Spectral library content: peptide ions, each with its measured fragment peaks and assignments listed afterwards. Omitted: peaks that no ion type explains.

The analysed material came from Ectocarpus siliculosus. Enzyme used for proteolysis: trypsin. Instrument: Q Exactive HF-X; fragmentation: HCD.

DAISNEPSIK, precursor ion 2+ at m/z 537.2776
84.082[16.0] = imm(K-NH3)
86.097[100.0] = imm(L/I)
102.056[6.3] = imm(E)
129.103[41.5] = y1-H2O
130.087[10.1] = y1-NH3
147.113[21.9] = y1
159.077[27.1] = a2
187.072[24.1] = b2
444.284[21.3] = y4
687.367[9.7] = y6
774.402[50.8] = y7
887.492[11.1] = y8
Confidence: 99%

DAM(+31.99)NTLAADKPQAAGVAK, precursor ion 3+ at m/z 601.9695
129.103[100.0] = y1-H2O
130.087[20.3] = y1-NH3
147.113[39.1] = y1
159.077[69.5] = a2
187.072[33.5] = b2
216.099[16.0] = internal NT
218.150[29.7] = y2
226.119[19.5] = internal PQ
244.130[16.7] = internal DK
278.081[20.1] = internal M(+31.99)N
350.103[28.1] = b3
379.128[11.5] = internal M(+31.99)NT
528.296[29.2] = y11 2+
563.816[56.8] = y12 2+
565.194[11.8] = b5
620.359[33.7] = y13 2+
670.883[18.8] = y14 2+
727.904[18.3] = y15 2+
741.426[64.8] = y8
809.421[19.0] = y16 2+
1055.583[14.9] = y11
1126.621[14.3] = y12
Confidence: 90%